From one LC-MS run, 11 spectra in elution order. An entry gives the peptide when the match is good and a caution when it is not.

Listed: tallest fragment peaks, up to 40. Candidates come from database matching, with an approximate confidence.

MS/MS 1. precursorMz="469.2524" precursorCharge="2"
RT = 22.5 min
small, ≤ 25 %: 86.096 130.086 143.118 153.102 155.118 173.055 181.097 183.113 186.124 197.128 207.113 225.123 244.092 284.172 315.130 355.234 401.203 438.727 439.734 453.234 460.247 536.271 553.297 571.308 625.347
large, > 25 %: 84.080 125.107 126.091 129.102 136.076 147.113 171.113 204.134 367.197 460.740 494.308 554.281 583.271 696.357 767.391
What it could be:
* [Acetyl]-KAIDTYGK, 0.90
Modified residues: acetylation on the N-terminus; Elemental formula: C42H68N10O14; Calculated monoisotopic mass: 936.4916 Da; Share of listed intensity explained: 71%; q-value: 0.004; Observed mass: 936.490 Da
Peak annotations: 147.113 is y(1) | 204.134 is y(2) | 367.197 is y(3) | 583.271 is y(5) | 696.357 is y(6) | 767.391 is y(7) | 171.113 is b(1) | 355.234 is b(3) | 571.308 is b(5) | 129.102 is y(1)-H2O | 130.086 is y(1)-NH3 | 186.124 is y(2)-H2O | 225.123 is b(2)-NH3 | 453.234 is b(4)-NH3 | 553.297 is b(5)-H2O | 554.281 is b(5)-NH3 | 143.118 is a(1) | 460.247 is precursor-H2O 2+ | 460.740 is precursor-NH3 2+ | 401.203 is internal AIDT | 84.080 is immonium K-NH3 | 86.096 is immonium L/I | 136.076 is immonium Y

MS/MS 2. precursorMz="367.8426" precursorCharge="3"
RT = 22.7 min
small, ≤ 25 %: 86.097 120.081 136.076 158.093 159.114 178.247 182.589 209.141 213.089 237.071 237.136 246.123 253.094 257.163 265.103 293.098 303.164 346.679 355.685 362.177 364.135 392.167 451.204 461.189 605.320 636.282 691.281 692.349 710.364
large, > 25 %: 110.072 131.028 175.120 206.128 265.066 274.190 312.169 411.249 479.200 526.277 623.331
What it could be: no peptide assigned
Observed mass: 1100.506 Da

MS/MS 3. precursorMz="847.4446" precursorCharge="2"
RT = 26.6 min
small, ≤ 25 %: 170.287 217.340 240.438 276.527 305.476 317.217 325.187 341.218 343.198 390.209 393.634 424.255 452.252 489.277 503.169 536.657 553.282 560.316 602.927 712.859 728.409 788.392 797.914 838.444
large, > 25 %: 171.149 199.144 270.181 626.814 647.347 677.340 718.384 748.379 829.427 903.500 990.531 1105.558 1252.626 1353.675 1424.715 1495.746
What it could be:
* VVAATFDSK[Carbamidomethyl]ASAVQSR, 0.90
Modified residues: carbamidomethylation on K9; Elemental formula: C72H120N22O25; Calculated monoisotopic mass: 1692.8795 Da; Share of listed intensity explained: 86%; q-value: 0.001; Observed mass: 1692.875 Da
Peak annotations: 390.209 is y(3) | 489.277 is y(4) | 560.316 is y(5) | 647.347 is y(6) | 718.384 is y(7) | 903.500 is y(8) | 452.252 is y(8) 2+ | 990.531 is y(9) | 1105.558 is y(10) | 553.282 is y(10) 2+ | 1252.626 is y(11) | 626.814 is y(11) 2+ | 1353.675 is y(12) | 677.340 is y(12) 2+ | 1424.715 is y(13) | 712.859 is y(13) 2+ | 1495.746 is y(14) | 748.379 is y(14) 2+ | 797.914 is y(15) 2+ | 199.144 is b(2) | 270.181 is b(3) | 341.218 is b(4) | 424.255 is b(5)-H2O | 171.149 is a(2) | 838.444 is precursor-H2O 2+ | 343.198 is internal VAAT

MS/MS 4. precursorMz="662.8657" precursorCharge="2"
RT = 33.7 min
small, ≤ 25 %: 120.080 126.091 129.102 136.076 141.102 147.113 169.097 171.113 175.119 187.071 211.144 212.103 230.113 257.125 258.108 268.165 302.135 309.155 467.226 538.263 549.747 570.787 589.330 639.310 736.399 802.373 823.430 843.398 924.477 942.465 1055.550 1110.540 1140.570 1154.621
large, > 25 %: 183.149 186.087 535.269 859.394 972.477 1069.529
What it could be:
* K[Acetyl]VIVYNSNFAK, 0.25
* [Acetyl]-KVIVYNSNFAK, 0.15
* none of these, 0.60
Same sequence; the site is what is uncertain.
Observed mass: 1323.717 Da
Peak annotations for the first candidate: 147.113 is y(1) | 843.398 is y(7) | 942.465 is y(8) | 1055.550 is y(9) | 1154.621 is y(10) | 129.102 is y(1)-H2O | 120.080 is immonium F | 126.091 is immonium K(ac)-NH3 | 136.076 is immonium Y

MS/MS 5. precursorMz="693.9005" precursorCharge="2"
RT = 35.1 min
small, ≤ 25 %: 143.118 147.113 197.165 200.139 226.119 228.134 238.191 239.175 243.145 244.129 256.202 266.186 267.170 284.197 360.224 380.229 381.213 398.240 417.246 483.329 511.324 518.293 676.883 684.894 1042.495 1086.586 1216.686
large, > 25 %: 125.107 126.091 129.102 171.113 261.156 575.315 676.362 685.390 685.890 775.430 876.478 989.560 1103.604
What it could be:
* [Acetyl]-KINITVTGTGVNK, 0.90
Modified residues: acetylation on the N-terminus; Elemental formula: C60H107N17O20; Calculated monoisotopic mass: 1385.7878 Da; Share of listed intensity explained: 86%; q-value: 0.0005; Observed mass: 1385.786 Da
Peak annotations: 147.113 is y(1) | 261.156 is y(2) | 360.224 is y(3) | 417.246 is y(4) | 518.293 is y(5) | 575.315 is y(6) | 676.362 is y(7) | 775.430 is y(8) | 876.478 is y(9) | 989.560 is y(10) | 1103.604 is y(11) | 1216.686 is y(12) | 171.113 is b(1) | 284.197 is b(2) | 398.240 is b(3) | 511.324 is b(4) | 129.102 is y(1)-H2O | 243.145 is y(2)-H2O | 244.129 is y(2)-NH3 | 1086.586 is y(11)-NH3 | 266.186 is b(2)-H2O | 267.170 is b(2)-NH3 | 380.229 is b(3)-H2O | 381.213 is b(3)-NH3 | 143.118 is a(1) | 256.202 is a(2) | 483.329 is a(4) | 684.894 is precursor-H2O 2+ | 685.390 is precursor-NH3 2+ | 200.139 is internal IN-CO | 228.134 is internal IN | 685.890 is precursor-NH3 2+ M+1

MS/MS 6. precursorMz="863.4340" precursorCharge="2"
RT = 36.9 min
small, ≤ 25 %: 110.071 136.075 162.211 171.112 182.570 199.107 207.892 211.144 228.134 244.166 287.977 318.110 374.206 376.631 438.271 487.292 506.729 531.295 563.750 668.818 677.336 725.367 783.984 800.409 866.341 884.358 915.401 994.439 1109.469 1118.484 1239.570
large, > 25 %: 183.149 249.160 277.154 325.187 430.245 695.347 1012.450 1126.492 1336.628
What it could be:
* YILPINPGM[Dioxidation]PQDAHK, 0.85
* none of these, 0.15
Modified residues: dioxidation on M9; Elemental formula: C77H120N20O23S; Calculated monoisotopic mass: 1724.8556 Da; Share of listed intensity explained: 80%; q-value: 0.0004; Observed mass: 1724.853 Da
Peak annotations: 695.347 is y(6) | 915.401 is y(8) | 1012.450 is y(9) | 506.729 is y(9) 2+ | 1126.492 is y(10) | 563.750 is y(10) 2+ | 1239.570 is y(11) | 1336.628 is y(12) | 668.818 is y(12) 2+ | 725.367 is y(13) 2+ | 277.154 is b(2) | 487.292 is b(4) | 677.336 is y(6)-H2O | 994.439 is y(9)-H2O | 1109.469 is y(10)-NH3 | 249.160 is a(2) | 183.149 is internal LP-CO | 211.144 is internal LP | 228.134 is internal IN | 318.110 is internal PGM[Dioxidation] | 325.187 is internal PIN | 438.271 is internal LPIN | 110.071 is immonium H | 136.075 is immonium Y

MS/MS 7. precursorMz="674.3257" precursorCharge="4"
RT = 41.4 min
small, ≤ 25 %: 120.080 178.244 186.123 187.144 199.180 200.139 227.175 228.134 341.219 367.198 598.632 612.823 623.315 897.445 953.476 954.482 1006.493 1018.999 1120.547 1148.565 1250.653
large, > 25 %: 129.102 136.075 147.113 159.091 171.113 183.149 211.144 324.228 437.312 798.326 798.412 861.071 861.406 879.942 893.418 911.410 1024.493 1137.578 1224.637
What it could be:
* IGEDDKMFYGEGKPQLDNPNWLK, 0.90
Modified residues: none; Elemental formula: C121H180N30O38S; Calculated monoisotopic mass: 2693.2796 Da; Share of listed intensity explained: 33%; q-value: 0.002; Observed mass: 2693.274 Da
Peak annotations: 147.113 is y(1) | 1224.637 is y(10) | 612.823 is y(10) 2+ | 798.412 is y(14) 2+ | 879.942 is y(15) 2+ | 953.476 is y(16) 2+ | 1018.999 is y(17) 2+ | 861.071 is y(22) 3+ | 171.113 is b(2) | 129.102 is y(1)-H2O | 120.080 is immonium F | 136.075 is immonium Y | 159.091 is immonium W | 861.406 is y(22) 3+ M+1

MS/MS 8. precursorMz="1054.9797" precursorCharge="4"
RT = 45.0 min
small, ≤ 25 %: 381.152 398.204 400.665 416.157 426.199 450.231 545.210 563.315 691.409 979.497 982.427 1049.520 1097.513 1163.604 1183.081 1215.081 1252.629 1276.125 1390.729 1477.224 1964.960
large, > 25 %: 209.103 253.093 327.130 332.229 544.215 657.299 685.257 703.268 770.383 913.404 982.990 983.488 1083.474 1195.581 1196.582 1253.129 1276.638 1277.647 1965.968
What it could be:
* DHYEGTPLSTLNDC[Carbamidomethyl]GQGNWDM[Oxidation]PYRPTPLVFEYN[Deamidated]GKK, 0.35
* DHYEGTPLSTLNDC[Carbamidomethyl]GQGNW[Oxidation]DMPYRPTPLVFEYN[Deamidated]GKK, 0.15
* none of these, 0.50
Same sequence; the site is what is uncertain.
Observed mass: 4215.890 Da
Peak annotations for the first candidate: 332.229 is y(3) | 1215.081 is y(20) 2+ | 253.093 is b(2) | 416.157 is b(3) | 703.268 is b(6) | 400.665 is b(7) 2+ | 913.404 is b(8) | 1183.081 is y(20)-CH4SO 2+ | 685.257 is b(6)-H2O | 982.427 is b(9)-H2O | 1083.474 is b(10)-H2O

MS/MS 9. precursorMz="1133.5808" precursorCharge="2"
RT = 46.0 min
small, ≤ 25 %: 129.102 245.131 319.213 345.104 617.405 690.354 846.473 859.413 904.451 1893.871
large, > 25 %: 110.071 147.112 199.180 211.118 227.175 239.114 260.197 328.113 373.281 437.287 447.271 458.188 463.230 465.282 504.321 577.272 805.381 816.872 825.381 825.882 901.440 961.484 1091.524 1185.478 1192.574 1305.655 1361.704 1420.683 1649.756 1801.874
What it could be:
* IITHPNFN[Ammonia-loss]GNTLDNDIMLIK, 0.25
* IITHPN[Ammonia-loss]FNGNTLDNDIMLIK, 0.25
* IITHPNFNGN[Ammonia-loss]TLDNDIMLIK, 0.25
* none of these, 0.25
Same sequence; the site is what is uncertain.
Observed mass: 2265.147 Da
Peak annotations for the first candidate: 147.112 is y(1) | 260.197 is y(2) | 373.281 is y(3) | 504.321 is y(4) | 617.405 is y(5) | 846.473 is y(7) | 1801.874 is y(16) | 901.440 is y(16) 2+ | 227.175 is b(2) | 465.282 is b(4) | 1091.524 is b(10) | 1192.574 is b(11) | 1305.655 is b(12) | 1420.683 is b(13) | 1649.756 is b(15) | 825.381 is b(15) 2+ | 1893.871 is b(17) | 129.102 is y(1)-H2O | 447.271 is b(4)-H2O | 816.872 is b(15)-NH3 2+ | 199.180 is a(2) | 437.287 is a(4) | 211.118 is internal TH-CO | 239.114 is internal TH | 245.131 is internal IM | 345.104 is internal DND | 458.188 is internal LDND | 110.071 is immonium H | 825.882 is b(15) 2+ M+1

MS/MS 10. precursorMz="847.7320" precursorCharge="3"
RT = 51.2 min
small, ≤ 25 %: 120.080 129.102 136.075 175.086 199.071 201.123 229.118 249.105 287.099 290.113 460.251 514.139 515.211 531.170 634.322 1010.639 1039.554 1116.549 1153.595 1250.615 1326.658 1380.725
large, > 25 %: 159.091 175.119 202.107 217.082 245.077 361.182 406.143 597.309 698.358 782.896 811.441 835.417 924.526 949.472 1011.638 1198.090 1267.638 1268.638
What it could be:
* DENGDIDISW[Oxidation]INNDLITHVADR, 0.75
* none of these, 0.25
Observed mass: 2540.174 Da
Peak annotations: 175.119 is y(1) | 361.182 is y(3) | 460.251 is y(4) | 597.309 is y(5) | 698.358 is y(6) | 811.441 is y(7) | 924.526 is y(8) | 1039.554 is y(9) | 1153.595 is y(10) | 1267.638 is y(11) | 634.322 is y(11) 2+ | 1380.725 is y(12) | 835.417 is y(14) 2+ | 949.472 is y(16) 2+ | 245.077 is b(2) | 531.170 is b(5) | 1250.615 is y(11)-NH3 | 782.896 is y(13)-H2O 2+ | 514.139 is b(5)-NH3 | 217.082 is a(2) | 201.123 is internal IS | 229.118 is internal DI | 287.099 is internal NGD | 290.113 is internal SW[Oxidation] | 159.091 is immonium W | 1268.638 is y(11) M+1

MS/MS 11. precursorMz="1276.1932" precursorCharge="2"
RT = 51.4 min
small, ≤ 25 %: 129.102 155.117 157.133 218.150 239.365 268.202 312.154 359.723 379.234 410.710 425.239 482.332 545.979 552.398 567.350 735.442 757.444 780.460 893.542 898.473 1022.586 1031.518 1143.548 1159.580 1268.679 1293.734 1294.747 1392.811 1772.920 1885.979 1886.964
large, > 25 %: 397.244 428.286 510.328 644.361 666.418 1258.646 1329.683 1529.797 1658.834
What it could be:
* [Delta:H(2)C(2)]-IKEIGVNLESLAVQNC[Carbamidomethyl]ISEPLAK, 0.90
Modified residues: an acetaldehyde adduct on the N-terminus and carbamidomethylation on C16; Calculated monoisotopic mass: 2550.3727 Da; Share of listed intensity explained: 76%; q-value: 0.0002; Observed mass: 2550.372 Da
Peak annotations: 218.150 is y(2) | 428.286 is y(4) | 644.361 is y(6) | 757.444 is y(7) | 1031.518 is y(9) | 1159.580 is y(10) | 1258.646 is y(11) | 1329.683 is y(12) | 1529.797 is y(14) | 1658.834 is y(15) | 1885.979 is y(17) | 268.202 is b(2) | 397.244 is b(3) | 510.328 is b(4) | 567.350 is b(5) | 666.418 is b(6) | 780.460 is b(7) | 893.542 is b(8) | 1022.586 is b(9) | 1293.734 is b(12) | 1392.811 is b(13) | 129.102 is y(1)-H2O | 379.234 is b(3)-H2O | 482.332 is a(4) | 1294.747 is b(12) M+1

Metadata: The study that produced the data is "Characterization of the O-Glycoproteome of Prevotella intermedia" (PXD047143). The sample under study is from Prevotella intermedia ATCC 25611 = DSM 20706. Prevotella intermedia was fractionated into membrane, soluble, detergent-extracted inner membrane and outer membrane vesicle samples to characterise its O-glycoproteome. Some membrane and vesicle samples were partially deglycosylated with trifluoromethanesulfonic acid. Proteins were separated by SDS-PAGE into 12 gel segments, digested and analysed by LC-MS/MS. Experimental condition: strain: ATCC 25611. Proteolysis: trypsin. Recorded on Orbitrap Fusion Lumos.